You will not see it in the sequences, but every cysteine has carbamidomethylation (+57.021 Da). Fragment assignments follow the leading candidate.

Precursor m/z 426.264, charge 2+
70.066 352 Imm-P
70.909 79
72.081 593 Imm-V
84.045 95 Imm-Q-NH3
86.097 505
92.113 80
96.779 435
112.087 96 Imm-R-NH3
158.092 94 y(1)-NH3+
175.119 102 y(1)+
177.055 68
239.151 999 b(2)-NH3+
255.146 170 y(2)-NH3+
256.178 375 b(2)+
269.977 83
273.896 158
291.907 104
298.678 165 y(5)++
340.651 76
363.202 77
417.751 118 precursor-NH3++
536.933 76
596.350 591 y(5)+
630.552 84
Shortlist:
  VRPVQPR, 65%

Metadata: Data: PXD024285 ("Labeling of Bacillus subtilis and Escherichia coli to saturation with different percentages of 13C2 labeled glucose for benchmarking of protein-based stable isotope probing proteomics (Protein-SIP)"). Organisms in this study: Escherichia coli and Bacillus subtilis subsp. subtilis 6051-HGW. Recorded for this sample: strain: K12; material: cells; medium: M9 minimal medium with glucose; treatment: glucose-2-13C labeling; dose: 0% 13C2 glucose (natural abundance). Peptides were produced with trypsin as the protease. Fragmentation: HCD; instrument: Q Exactive Plus.